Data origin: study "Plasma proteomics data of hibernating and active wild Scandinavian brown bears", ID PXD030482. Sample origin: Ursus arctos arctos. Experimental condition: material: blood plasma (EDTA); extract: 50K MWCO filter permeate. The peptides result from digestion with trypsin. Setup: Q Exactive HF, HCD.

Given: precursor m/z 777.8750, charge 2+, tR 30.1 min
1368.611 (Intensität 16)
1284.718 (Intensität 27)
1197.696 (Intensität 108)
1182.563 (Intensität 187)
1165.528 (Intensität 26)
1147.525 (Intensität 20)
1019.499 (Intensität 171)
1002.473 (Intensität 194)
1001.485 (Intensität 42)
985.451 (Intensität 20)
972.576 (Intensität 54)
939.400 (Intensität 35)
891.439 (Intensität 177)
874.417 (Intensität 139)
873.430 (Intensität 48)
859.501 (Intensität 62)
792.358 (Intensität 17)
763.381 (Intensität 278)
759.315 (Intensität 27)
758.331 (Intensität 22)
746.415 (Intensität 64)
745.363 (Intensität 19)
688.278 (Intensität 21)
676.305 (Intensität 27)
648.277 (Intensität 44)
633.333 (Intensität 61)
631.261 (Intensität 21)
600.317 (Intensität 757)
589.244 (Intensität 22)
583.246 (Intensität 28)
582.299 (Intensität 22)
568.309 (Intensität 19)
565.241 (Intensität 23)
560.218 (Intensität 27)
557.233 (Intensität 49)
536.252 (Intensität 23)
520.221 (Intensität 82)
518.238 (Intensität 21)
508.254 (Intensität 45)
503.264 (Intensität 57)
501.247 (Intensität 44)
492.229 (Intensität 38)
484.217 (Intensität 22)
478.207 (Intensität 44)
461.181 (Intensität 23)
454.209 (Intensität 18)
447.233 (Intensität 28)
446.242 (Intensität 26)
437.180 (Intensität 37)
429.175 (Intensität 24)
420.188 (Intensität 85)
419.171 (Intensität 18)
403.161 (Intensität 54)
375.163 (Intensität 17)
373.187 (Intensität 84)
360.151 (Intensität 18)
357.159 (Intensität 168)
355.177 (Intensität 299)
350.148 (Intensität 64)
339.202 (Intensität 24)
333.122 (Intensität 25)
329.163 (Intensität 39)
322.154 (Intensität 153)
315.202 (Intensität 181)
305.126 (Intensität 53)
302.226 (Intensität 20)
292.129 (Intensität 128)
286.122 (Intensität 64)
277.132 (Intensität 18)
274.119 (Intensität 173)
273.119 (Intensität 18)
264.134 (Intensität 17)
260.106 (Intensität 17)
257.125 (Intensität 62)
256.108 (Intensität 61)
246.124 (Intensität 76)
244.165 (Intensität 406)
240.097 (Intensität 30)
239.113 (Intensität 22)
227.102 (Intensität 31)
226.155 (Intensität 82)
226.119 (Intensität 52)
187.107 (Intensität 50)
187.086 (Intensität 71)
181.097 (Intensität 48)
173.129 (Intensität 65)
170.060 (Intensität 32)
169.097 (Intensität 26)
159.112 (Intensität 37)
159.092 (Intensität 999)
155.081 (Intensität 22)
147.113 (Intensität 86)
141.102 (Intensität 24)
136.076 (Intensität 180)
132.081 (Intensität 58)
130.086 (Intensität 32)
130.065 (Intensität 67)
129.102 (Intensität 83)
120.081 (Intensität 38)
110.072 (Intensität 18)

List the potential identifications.
VSWYQQYPGMAPK [99%]

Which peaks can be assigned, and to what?
159.092 imm. W, 600.317 y6, 244.165 y2, 355.177 b3-H2O, 763.381 y7, 1002.473 y9-NH3, 1182.563 y10, 315.202 y3, 136.076 imm. Y, 891.439 y8, 274.119 int(SW), 1019.499 y9, 357.159 int(PGMA), 322.154 int(WY-CO), 874.417 y8-NH3, 292.129 int(YQ), 147.113 y1, 420.188 int(YQQ), 373.187 b3, 129.102 y1-H2O, 226.155 y2-H2O, 246.124 int(SW-CO), 286.122 int(PGM), 350.148 int(WY), 257.125 int(QQ), 256.108 int(SW-H2O), 503.264 y5, 187.107 b2, 508.254 a4, 478.207 int(WYQ), 437.180 int(SWY), 159.112 a2, 130.086 y1-NH3, 676.305 y11-NH3^2, 169.097 b2-H2O, 446.242 y4, 1165.528 y10-NH3, 536.252 b4, 565.241 int(SWYQ), 155.081 int(PG), 518.238 b4-H2O, 454.209 int(PGMAP), 419.171 int(SWY-H2O), 260.106 int(GMA), 264.134 int(YQ-CO)